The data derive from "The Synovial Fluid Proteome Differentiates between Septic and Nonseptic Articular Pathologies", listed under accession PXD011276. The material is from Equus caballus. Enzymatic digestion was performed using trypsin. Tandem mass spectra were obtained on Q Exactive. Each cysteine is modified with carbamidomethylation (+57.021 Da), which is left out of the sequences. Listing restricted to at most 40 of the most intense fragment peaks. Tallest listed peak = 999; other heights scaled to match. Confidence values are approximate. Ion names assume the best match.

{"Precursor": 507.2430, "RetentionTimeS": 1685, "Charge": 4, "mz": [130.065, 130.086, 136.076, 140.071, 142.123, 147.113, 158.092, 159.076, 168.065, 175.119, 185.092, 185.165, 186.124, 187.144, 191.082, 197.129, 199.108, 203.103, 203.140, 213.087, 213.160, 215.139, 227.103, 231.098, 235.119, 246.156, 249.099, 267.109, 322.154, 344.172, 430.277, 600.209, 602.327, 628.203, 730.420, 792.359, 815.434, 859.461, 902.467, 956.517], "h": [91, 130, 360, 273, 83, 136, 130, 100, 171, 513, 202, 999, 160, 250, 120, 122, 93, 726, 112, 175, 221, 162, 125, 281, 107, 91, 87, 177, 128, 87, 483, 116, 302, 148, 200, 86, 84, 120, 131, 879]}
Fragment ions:
175.119,y1 +R
246.156,y2 +A
430.277,y4 +AI
602.327,y6 +GD
730.420,y7 +K
859.461,y8 +E
956.517,y9 +P
792.359,y14²⁺
213.160,b2 +VL
158.092,y1-NH3
185.165,a2
186.124,int. KG
187.144,int. LT-CO
197.129,int. LT-H2O
199.108,int. PE-CO
203.103,int. TE-CO
213.087,int. TE-H2O
215.139,int. LT
227.103,int. PE
231.098,int. TE
235.119,int. HP
249.099,int. EH-H2O
267.109,int. EH
Proposed peptides:
1. VLTEDDMEHPEKGDAIAR (firm, 99%)
Modified residues: none
Chemical formula: C84H136N24O32S
Calculated mass: 2024.9473 Da
Precursor mass error: -2.2 ppm
Share of listed intensity explained: 72%
Bond coverage: 9 of 17
Neutral mass: 2024.943 Da
Order not shown by the fragments: V1-L2, T3-E4, D5-H9, G13-D14, A15-I16